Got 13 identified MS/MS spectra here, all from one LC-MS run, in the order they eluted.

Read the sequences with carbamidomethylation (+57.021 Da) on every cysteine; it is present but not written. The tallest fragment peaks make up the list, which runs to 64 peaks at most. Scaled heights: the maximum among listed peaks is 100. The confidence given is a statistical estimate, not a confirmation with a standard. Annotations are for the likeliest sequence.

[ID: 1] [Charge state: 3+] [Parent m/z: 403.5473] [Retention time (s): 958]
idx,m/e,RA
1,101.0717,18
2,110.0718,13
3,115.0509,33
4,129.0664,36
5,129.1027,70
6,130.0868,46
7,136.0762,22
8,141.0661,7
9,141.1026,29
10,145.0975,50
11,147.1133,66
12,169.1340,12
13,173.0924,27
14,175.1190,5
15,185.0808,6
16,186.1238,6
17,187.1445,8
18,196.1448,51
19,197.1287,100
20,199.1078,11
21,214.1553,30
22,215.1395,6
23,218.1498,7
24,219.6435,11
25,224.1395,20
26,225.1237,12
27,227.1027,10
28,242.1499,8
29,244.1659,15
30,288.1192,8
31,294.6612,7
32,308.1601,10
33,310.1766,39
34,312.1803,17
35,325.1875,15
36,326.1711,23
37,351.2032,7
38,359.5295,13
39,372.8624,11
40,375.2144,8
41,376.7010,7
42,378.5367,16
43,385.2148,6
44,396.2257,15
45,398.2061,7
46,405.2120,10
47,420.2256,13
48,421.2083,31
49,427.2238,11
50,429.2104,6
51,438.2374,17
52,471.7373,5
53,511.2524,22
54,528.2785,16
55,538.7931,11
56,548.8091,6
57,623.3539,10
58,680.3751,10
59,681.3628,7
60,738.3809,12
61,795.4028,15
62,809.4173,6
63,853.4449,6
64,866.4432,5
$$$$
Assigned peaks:
a1+ 101.0717
y1-H2O+ 129.1027
y1-NH3+ 130.0868
Y immonium 136.0762
y1+ 147.1133
a2+ 214.1553
b2-H2O+ 224.1395
b2-NH3+ 225.1237
b2+ 242.1499
int. TAD 288.1192
y2+ 310.1766
b3-H2O+ 325.1875
b3-NH3+ 326.1711
b4-H2O+ 396.2257
y5++ 398.2061
y3-H2O+ 420.2256
y3-NH3+ 421.2083
int. ADK[+114.0429] 429.2104
y3+ 438.2374
b5-H2O+ 511.2524
y4+ 680.3751
y5+ 795.4028
y6+ 866.4432
Sequences that fit: {"QITADK[+114.0429]QYK": "99%"}
Modifications: a diglycine remnant of ubiquitin on K6 | Monoisotopic mass: 1207.6197 Da | Residues the ladder does not order: Q1-I2

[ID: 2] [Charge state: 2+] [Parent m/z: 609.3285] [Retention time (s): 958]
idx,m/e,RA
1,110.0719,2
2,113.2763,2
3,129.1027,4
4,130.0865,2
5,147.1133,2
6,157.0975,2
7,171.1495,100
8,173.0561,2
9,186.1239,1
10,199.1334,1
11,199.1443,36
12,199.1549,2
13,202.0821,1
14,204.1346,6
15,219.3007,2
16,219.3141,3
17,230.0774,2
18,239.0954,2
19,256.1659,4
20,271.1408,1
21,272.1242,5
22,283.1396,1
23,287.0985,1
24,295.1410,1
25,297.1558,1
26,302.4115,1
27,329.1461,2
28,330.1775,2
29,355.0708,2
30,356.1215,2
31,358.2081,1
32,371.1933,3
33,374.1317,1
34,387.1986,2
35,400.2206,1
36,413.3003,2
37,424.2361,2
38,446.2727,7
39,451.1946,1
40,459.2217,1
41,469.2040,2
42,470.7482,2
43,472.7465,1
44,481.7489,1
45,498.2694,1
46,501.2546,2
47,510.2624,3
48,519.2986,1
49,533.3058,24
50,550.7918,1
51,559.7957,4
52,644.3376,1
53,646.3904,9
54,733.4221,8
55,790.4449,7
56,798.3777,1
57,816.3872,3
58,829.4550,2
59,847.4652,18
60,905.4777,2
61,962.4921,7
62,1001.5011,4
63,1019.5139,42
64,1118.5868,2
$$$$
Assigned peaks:
y1-H2O+ 129.1027
y1-NH3+ 130.0865
y1+ 147.1133
int. VG 157.0975
a2+ 171.1495
int. GD 173.0561
y2-H2O+ 186.1239
b2+ 199.1443
int. GGS 202.0821
y2+ 204.1346
int. GDG 230.0774
b3+ 256.1659
int. VGD 272.1242
int. GDGG 287.0985
int. VGDG 329.1461
int. SK[+114.0429] 330.1775
y6-H2O++ 358.2081
b4+ 371.1933
int. SK[+114.0429]G 387.1986
y8++ 424.2361
y3+ 446.2727
y9-H2O++ 472.7465
y9++ 481.7489
y10-H2O++ 501.2546
y10++ 510.2624
y4+ 533.3058
y11-H2O++ 550.7918
y11++ 559.7957
y5+ 646.3904
y6+ 733.4221
y7+ 790.4449
y8-H2O+ 829.4550
y8+ 847.4652
y9+ 962.4921
y10-H2O+ 1001.5011
y10+ 1019.5139
y11+ 1118.5868
Sequences that fit: {"VVGDGGSISK[+114.0429]GK": "99%"}
Modifications: a diglycine remnant of ubiquitin on K10 | Monoisotopic mass: 1216.6412 Da | Residues the ladder does not order: none

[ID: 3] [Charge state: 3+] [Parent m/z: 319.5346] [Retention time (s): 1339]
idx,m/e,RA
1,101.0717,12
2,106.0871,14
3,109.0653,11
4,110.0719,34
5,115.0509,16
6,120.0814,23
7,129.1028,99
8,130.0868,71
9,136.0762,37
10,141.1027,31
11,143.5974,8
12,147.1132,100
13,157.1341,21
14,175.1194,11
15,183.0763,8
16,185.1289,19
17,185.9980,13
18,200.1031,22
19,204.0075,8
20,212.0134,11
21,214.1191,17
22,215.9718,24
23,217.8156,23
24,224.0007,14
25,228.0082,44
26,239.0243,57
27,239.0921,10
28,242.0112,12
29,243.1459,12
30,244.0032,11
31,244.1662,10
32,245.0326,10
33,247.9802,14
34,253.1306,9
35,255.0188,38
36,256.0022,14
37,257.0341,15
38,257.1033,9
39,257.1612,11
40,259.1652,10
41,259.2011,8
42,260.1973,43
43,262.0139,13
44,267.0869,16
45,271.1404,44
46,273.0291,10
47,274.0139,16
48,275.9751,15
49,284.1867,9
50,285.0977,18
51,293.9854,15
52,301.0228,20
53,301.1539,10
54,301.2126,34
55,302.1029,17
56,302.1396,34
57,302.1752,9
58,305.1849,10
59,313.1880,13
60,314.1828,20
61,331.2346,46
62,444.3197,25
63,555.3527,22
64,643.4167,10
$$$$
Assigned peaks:
Q immonium 101.0717
y1-H2O+ 129.1028
y1-NH3+ 130.0868
y1+ 147.1132
y2+ 260.1973
int. AQI 313.1880
b2+ 314.1828
y3+ 331.2346
y4+ 444.3197
y5-NH3+ 555.3527
y6+ 643.4167
Sequences that fit: {"AK[+114.0429]AQIALK": "99%"}
Modifications: a diglycine remnant of ubiquitin on K2 | Monoisotopic mass: 955.5815 Da | Residues the ladder does not order: A1-K2, A3-Q4

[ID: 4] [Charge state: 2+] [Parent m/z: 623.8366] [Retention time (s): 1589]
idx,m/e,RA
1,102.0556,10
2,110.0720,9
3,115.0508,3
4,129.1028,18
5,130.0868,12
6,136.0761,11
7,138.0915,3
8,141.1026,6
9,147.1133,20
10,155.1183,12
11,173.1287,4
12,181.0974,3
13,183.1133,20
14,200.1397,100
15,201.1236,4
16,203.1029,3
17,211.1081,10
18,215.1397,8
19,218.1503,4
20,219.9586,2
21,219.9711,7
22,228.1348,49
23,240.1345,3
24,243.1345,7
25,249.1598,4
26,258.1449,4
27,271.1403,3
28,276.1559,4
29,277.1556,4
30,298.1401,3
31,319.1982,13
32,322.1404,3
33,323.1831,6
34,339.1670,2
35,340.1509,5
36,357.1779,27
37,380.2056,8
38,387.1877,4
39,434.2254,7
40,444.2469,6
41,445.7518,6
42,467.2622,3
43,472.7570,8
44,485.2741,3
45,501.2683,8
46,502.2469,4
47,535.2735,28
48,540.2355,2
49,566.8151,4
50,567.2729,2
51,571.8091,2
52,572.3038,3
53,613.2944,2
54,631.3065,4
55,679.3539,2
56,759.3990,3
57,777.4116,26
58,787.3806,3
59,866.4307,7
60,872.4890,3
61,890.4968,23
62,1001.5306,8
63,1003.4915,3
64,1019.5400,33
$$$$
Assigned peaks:
E immonium 102.0556
y1-H2O+ 129.1028
y1-NH3+ 130.0868
y1+ 147.1133
a2+ 200.1397
y2-NH3+ 201.1236
b2-NH3+ 211.1081
int. LE-CO 215.1397
y2+ 218.1503
b2+ 228.1348
int. LE 243.1345
y3+ 319.1982
b3-H2O+ 339.1670
b3-NH3+ 340.1509
b3+ 357.1779
y6-H2O++ 380.2056
y4+ 434.2254
y7++ 445.7518
int. EIK[+114.0429]-H2O 467.2622
int. EIK[+114.0429] 485.2741
y8-H2O++ 501.2683
y5+ 535.2735
y9++ 566.8151
int. IK[+114.0429]TD 572.3038
y6-H2O+ 759.3990
y6+ 777.4116
y7-H2O+ 872.4890
y7+ 890.4968
y8-H2O+ 1001.5306
y8+ 1019.5400
Sequences that fit: {"NLEIK[+114.0429]TDTAK": "99%"}
Modifications: a diglycine remnant of ubiquitin on K5 | Monoisotopic mass: 1245.6565 Da | Residues the ladder does not order: none

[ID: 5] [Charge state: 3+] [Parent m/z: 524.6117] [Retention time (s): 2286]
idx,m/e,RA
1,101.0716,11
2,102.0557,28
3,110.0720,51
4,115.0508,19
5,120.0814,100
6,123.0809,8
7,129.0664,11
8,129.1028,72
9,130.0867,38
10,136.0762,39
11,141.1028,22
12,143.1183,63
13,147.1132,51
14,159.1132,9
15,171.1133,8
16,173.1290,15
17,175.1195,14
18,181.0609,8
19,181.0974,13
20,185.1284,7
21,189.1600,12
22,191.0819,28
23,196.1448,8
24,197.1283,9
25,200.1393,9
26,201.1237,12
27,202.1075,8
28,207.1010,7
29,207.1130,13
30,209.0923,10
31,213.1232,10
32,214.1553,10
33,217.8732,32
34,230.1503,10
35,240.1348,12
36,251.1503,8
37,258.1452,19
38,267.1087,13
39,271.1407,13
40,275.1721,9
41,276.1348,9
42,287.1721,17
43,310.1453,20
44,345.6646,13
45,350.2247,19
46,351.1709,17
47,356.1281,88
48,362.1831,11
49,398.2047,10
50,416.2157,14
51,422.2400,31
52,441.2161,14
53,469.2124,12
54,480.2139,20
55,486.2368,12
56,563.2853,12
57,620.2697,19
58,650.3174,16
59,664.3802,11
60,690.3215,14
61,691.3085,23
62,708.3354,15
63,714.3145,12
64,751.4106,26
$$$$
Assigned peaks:
a1+ 101.0716
E immonium 102.0557
H immonium 110.0720
F immonium 120.0814
y1-H2O+ 129.1028
y1-NH3+ 130.0867
y1+ 147.1132
a2+ 214.1553
y2-NH3+ 258.1452
y2+ 275.1721
b5-H2O++ 310.1453
b6-H2O++ 345.6646
b3-NH3+ 362.1831
y3+ 422.2400
b5-NH3+ 620.2697
y4+ 664.3802
b6-H2O+ 690.3215
b6-NH3+ 691.3085
b6+ 708.3354
y5+ 751.4106
Sequences that fit: {"QIHEEALSK[+114.0429]FQK": "99%"}
Modifications: a diglycine remnant of ubiquitin on K9 | Monoisotopic mass: 1570.8104 Da | Residues the ladder does not order: Q1-A6

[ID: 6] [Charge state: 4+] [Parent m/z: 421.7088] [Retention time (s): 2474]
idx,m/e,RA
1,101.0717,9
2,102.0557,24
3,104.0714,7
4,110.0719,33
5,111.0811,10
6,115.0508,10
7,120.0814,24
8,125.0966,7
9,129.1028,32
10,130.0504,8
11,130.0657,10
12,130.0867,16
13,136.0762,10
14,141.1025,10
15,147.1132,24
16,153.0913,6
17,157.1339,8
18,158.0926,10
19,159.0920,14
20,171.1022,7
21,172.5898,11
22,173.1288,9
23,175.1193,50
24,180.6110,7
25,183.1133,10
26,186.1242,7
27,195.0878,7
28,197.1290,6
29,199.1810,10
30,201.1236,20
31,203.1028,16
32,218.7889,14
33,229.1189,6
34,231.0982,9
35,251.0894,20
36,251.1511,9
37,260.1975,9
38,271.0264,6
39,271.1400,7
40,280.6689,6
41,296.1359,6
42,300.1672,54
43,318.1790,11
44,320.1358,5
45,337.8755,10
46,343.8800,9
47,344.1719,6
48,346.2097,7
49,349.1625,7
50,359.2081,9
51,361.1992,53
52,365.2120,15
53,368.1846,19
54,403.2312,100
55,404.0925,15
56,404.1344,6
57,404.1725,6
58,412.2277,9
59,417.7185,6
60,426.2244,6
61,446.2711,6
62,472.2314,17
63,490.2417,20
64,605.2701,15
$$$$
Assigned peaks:
Q immonium 101.0717
E immonium 102.0557
H immonium 110.0719
y1-NH3+ 158.0926
W immonium 159.0920
y2-NH3++ 172.5898
y1+ 175.1193
a2+ 203.1028
b2+ 231.0982
y2-NH3+ 344.1719
y2+ 361.1992
b6++ 426.2244
y3-H2O+ 472.2314
y3+ 490.2417
y4+ 605.2701
Sequences that fit: {"TEK[+114.0429]HQLEVDEWR": "99%"}
Modifications: a diglycine remnant of ubiquitin on K3 | Monoisotopic mass: 1682.8012 Da | Residues the ladder does not order: T1-E2, K3-L6, E7-V8

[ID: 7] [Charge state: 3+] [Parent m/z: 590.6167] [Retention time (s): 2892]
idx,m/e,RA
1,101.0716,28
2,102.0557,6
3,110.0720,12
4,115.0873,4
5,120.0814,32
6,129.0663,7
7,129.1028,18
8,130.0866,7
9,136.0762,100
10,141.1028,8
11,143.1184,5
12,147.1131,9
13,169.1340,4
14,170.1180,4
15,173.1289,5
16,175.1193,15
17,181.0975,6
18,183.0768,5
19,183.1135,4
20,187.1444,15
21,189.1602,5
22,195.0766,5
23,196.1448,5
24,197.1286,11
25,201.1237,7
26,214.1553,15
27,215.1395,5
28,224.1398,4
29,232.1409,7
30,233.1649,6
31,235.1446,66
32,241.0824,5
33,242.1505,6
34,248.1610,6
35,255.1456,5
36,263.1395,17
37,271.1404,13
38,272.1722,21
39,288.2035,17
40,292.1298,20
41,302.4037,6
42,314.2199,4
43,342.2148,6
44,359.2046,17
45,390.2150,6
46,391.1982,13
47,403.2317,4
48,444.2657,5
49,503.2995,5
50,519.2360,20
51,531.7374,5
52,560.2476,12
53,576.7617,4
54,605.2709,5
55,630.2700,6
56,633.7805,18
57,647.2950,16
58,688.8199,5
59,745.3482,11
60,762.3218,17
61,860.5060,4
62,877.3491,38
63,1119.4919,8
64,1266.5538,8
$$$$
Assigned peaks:
Q immonium 101.0716
F immonium 120.0814
Y immonium 136.0762
y1+ 175.1193
int. QI-CO 214.1553
a2+ 235.1446
int. QI 242.1505
y2-NH3+ 255.1456
b2+ 263.1395
y2+ 272.1722
int. YQ 292.1298
y3+ 359.2046
int. FK[+114.0429] 390.2150
b3+ 391.1982
int. IFK[+114.0429] 503.2995
y4+ 519.2360
y8++ 560.2476
y5-NH3+ 630.2700
y9++ 633.7805
y5+ 647.2950
y11-H2O++ 745.3482
y6+ 762.3218
y7+ 877.3491
y8+ 1119.4919
y9+ 1266.5538
Sequences that fit: {"VYQIFK[+114.0429]DDQCSPR": "99%"}
Modifications: a diglycine remnant of ubiquitin on K6 | Monoisotopic mass: 1768.8203 Da | Residues the ladder does not order: V1-Y2

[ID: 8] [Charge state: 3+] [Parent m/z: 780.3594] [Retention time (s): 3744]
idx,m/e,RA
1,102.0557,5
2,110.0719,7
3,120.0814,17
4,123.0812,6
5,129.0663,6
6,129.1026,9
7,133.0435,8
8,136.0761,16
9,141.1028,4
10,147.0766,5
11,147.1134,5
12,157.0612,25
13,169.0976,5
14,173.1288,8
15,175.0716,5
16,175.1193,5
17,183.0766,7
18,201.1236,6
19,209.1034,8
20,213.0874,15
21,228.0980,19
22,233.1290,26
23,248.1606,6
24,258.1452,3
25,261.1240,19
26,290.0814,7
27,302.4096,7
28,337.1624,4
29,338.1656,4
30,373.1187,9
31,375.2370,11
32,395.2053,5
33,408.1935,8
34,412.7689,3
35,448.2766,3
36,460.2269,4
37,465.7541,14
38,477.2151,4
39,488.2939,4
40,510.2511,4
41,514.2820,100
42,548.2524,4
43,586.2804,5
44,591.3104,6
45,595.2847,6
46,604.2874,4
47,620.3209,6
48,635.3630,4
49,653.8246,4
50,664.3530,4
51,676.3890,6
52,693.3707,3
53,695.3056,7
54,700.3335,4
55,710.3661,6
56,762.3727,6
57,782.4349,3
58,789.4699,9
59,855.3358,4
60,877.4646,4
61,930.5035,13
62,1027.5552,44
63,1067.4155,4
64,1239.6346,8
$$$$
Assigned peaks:
E immonium 102.0557
F immonium 120.0814
C(cam) immonium 133.0435
Y immonium 136.0761
int. AP-CO 141.1028
a2+ 147.0766
b2-H2O+ 157.0612
int. AP 169.0976
int. LS-CO 173.1288
b2+ 175.0716
y1+ 175.1193
int. LS 201.1236
int. PD 213.0874
b3-H2O+ 228.0980
int. PY-CO 233.1290
int. PY 261.1240
int. EC 290.0814
int. CPD 373.1187
y3+ 375.2370
int. PYF 408.1935
y7++ 465.7541
y8++ 514.2820
y5+ 591.3104
y10++ 620.3209
int. PYFSAE 695.3056
y11++ 700.3335
y7+ 930.5035
y8+ 1027.5552
y10+ 1239.6346
Sequences that fit: {"SSAPYFSAECPDPPK[+114.0429]TDLSR": "90%"}
Modifications: a diglycine remnant of ubiquitin on K15 | Monoisotopic mass: 2338.0536 Da | Residues the ladder does not order: A3-E9, P11-D12, P14-K15, T16-D17, L18-S19

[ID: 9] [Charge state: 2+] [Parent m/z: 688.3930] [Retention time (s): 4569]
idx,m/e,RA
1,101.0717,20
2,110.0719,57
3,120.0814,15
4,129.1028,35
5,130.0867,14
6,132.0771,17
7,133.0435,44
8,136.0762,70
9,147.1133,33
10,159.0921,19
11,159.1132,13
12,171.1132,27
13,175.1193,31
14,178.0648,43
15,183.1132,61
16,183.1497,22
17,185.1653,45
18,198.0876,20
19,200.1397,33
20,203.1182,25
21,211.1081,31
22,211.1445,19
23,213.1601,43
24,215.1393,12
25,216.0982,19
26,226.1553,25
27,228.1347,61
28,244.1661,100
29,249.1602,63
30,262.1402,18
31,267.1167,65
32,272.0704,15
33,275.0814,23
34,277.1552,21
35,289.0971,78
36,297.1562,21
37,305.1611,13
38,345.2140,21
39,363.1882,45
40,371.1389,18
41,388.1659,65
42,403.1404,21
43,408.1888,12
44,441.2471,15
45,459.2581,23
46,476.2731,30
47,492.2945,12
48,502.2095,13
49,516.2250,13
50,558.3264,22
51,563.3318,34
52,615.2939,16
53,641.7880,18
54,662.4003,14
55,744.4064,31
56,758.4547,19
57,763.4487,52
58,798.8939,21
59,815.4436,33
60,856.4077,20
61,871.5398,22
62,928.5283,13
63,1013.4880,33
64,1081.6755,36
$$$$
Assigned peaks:
F immonium 120.0814
y1+ 175.1193
a2+ 267.1167
b4-CH4SO+ 441.2471
y5+ 758.4547
y6+ 871.5398
y8+ 1081.6755
Sequences that fit: {"M[+15.9949]FPLLVEK[+114.0429]LR": "85%", "other": "15%"}
Modifications: oxidation on M1 and a diglycine remnant of ubiquitin on K8 | Monoisotopic mass: 1374.7693 Da | Residues the ladder does not order: M1-F2, P3-L4, V6-L9

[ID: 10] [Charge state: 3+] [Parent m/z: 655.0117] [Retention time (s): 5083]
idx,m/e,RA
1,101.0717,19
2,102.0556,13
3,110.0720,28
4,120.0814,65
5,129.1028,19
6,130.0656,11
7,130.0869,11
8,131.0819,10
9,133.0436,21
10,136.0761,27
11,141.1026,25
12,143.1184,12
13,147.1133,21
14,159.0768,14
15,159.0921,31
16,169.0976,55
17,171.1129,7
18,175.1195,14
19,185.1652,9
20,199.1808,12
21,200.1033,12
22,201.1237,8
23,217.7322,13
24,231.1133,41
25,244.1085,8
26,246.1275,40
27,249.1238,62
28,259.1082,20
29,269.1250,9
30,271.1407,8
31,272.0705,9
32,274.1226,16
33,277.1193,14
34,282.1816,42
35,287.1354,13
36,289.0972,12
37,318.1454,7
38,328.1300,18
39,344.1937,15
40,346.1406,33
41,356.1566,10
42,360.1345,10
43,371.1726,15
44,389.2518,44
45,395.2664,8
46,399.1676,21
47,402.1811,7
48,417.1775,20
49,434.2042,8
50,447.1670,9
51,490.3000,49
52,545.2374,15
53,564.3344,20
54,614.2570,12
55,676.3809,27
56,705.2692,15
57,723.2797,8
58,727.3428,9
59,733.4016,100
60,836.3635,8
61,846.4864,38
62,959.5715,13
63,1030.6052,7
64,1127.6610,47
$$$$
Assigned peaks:
Q immonium 101.0717
a1+ 102.0556
F immonium 120.0814
y1-H2O+ 129.1028
y1-NH3+ 130.0869
int. SA-CO 131.0819
C(cam) immonium 133.0436
int. PA-CO 141.1026
int. LG-CO 143.1184
y1+ 147.1133
int. SA 159.0768
W immonium 159.0921
int. PA 169.0976
int. LG 171.1129
int. AQ 200.1033
int. GW 244.1085
int. CI-CO 246.1275
a2+ 249.1238
b2-H2O+ 259.1082
int. SAQ-H2O 269.1250
int. CI 274.1226
b2+ 277.1193
int. IPA 282.1816
int. SAQ 287.1354
int. QC 289.0972
int. TK[+114.0429] 344.1937
b3-H2O+ 346.1406
int. AQC 360.1345
y2+ 389.2518
int. IPAL 395.2664
int. QCI 402.1811
b4-H2O+ 417.1775
int. FSAQ 434.2042
int. SAQC 447.1670
y3+ 490.3000
b5-H2O+ 545.2374
y9++ 564.3344
y4+ 676.3809
b6-H2O+ 705.2692
b6+ 723.2797
y5+ 733.4016
b7+ 836.3635
y6+ 846.4864
y7+ 959.5715
y8+ 1030.6052
y9+ 1127.6610
Sequences that fit: {"EFSAQCIPALLGWTK[+114.0429]K": "99%"}
Modifications: a diglycine remnant of ubiquitin on K15 | Monoisotopic mass: 1962.0033 Da | Residues the ladder does not order: E1-F2, S3-C6

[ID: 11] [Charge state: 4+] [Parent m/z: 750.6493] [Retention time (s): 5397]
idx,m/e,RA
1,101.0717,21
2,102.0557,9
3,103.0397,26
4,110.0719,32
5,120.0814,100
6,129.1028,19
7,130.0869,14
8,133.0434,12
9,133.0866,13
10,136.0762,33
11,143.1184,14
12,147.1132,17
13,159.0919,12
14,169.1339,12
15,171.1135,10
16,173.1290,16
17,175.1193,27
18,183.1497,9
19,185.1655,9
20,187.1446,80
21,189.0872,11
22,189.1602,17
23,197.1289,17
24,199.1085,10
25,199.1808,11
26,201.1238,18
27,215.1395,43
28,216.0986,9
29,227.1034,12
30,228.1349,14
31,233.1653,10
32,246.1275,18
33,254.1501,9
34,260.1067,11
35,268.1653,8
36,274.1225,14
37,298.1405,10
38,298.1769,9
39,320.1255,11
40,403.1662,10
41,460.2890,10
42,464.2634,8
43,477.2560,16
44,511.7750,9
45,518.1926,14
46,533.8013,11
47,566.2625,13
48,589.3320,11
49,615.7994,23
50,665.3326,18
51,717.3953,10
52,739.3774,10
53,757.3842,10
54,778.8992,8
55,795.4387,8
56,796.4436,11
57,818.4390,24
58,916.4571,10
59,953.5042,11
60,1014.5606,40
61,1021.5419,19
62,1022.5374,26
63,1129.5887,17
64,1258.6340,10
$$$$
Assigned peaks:
Q immonium 101.0717
E immonium 102.0557
y1-H2O+ 129.1028
y1-NH3+ 130.0869
C(cam) immonium 133.0434
y1+ 147.1132
a2+ 187.1446
b2-H2O+ 197.1289
y2-NH3+ 201.1238
b2+ 215.1395
b3-H2O+ 254.1501
int. PVT 298.1769
int. CLE 403.1662
y3+ 460.2890
int. CLED 518.1926
y4+ 589.3320
y5+ 717.3953
b8-H2O+ 739.3774
b8+ 757.3842
y6+ 818.4390
b10-H2O+ 953.5042
y8+ 1014.5606
y9+ 1129.5887
y10+ 1258.6340
Sequences that fit: {"TLGANAQTLTLLATVCLEDPVTQEK[+114.0429]AK": "90%"}
Modifications: a diglycine remnant of ubiquitin on K25 | Monoisotopic mass: 2998.5645 Da | Residues the ladder does not order: T1-L2, G3-T8, L9-L17, P20-V21, K25-A26

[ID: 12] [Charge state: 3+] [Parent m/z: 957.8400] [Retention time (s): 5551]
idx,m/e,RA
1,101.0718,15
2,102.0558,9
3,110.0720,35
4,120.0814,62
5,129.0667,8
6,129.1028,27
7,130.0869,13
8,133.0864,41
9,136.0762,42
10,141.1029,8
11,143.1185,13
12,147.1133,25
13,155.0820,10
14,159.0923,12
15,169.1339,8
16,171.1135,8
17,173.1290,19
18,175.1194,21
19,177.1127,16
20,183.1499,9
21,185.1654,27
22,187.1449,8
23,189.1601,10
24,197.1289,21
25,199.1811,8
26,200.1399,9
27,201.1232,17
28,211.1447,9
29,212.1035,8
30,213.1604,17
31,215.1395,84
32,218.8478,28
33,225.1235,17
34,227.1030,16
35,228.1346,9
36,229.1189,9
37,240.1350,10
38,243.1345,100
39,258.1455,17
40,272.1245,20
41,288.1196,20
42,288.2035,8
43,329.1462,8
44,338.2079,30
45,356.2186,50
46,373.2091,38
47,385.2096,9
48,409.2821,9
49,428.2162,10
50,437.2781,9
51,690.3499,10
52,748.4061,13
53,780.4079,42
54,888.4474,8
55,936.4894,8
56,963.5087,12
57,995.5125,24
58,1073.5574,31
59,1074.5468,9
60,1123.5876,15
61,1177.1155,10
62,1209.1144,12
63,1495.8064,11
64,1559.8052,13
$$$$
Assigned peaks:
a1+ 102.0558
H immonium 110.0720
F immonium 120.0814
y1-H2O+ 129.1028
y1-NH3+ 130.0869
y1+ 147.1133
int. VT-CO 173.1290
int. LP-CO 183.1499
int. LV-CO 185.1654
int. VT 201.1232
int. LP 211.1447
int. LV 213.1604
a2+ 215.1395
b2-H2O+ 225.1235
int. PE 227.1030
b2+ 243.1345
y2-H2O+ 258.1455
int. VGD 272.1245
int. GDVG 329.1462
b3-H2O+ 338.2079
b3+ 356.2186
y3+ 373.2091
int. LVGD 385.2096
b4-H2O+ 437.2781
y6+ 690.3499
y12-CH4SO++ 748.4061
y12++ 780.4079
y14++ 888.4474
y8+ 936.4894
y16-CH4SO++ 963.5087
y16++ 995.5125
y9+ 1073.5574
y21-CH4SO++ 1177.1155
y21++ 1209.1144
y12-CH4SO+ 1495.8064
y12+ 1559.8052
Sequences that fit: {"EILVGDVGVTITDPFK[+114.0429]HFVGM[+15.9949]LPEK": "90%"}
Modifications: a diglycine remnant of ubiquitin on K16 and oxidation on M21 | Monoisotopic mass: 2870.4888 Da | Residues the ladder does not order: E1-I2, G5-V9, T10-I11, T12-D13, P14-K16, F18-V19, G20-L22, P23-E24

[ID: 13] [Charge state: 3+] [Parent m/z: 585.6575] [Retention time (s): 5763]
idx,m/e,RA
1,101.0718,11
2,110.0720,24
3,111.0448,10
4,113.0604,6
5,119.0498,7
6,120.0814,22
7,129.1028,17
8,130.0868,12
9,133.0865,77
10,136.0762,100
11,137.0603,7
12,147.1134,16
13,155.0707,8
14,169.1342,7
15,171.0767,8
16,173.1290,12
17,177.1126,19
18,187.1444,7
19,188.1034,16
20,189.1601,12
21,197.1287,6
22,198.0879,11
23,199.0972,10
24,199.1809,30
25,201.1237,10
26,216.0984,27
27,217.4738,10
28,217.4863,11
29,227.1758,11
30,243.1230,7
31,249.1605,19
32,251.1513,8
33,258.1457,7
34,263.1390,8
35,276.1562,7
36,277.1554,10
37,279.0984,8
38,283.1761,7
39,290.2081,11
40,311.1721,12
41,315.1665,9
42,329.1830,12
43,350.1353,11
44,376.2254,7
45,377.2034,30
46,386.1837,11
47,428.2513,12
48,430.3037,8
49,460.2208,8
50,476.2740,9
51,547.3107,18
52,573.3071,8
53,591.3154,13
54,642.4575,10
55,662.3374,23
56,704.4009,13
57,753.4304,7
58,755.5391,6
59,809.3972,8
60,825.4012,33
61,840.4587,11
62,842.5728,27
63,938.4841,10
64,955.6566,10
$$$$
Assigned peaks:
Q immonium 101.0718
y1-H2O+ 129.1028
y1-NH3+ 130.0868
Y immonium 136.0762
y1+ 147.1134
a2+ 173.1290
b2+ 201.1237
y2-H2O+ 258.1457
y2+ 276.1562
b3-H2O+ 311.1721
int. SQV 315.1665
b3+ 329.1830
int. YDA 350.1353
int. VYI 376.2254
y3+ 377.2034
b4+ 428.2513
y4+ 476.2740
y5+ 547.3107
b5-H2O+ 573.3071
b5+ 591.3154
y6+ 662.3374
b6+ 704.4009
y7+ 825.4012
y8+ 938.4841
Sequences that fit: {"LSQVYIILYDAVTEK": "99%"}
Modifications: none | Monoisotopic mass: 1753.9502 Da | Residues the ladder does not order: L1-S2

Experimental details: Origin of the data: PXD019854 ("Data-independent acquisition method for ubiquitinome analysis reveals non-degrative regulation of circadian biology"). Origin (species): Homo sapiens. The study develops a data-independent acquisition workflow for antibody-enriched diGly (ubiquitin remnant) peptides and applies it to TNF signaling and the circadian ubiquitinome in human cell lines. Lysis in SDC buffer, reduction/alkylation, trypsin/LysC digestion; basic reversed-phase fractionation into 96 fractions concatenated into pools; K-ε-GG antibody diGly enrichment; nanoLC (50 cm C18) on Q Exactive HF-X, DDA Top12 HCD for library. Conditions of this sample: strain: U2OS; material: cells; treatment: MG132 (proteasome inhibitor); dose: 10 µM; time: 4 h; medium: DMEM with 10% fetal bovine serum; extract: diGly (K-ε-GG) antibody enrichment; fraction: pool P1. Digestion protease: trypsin. Frag. method: HCD.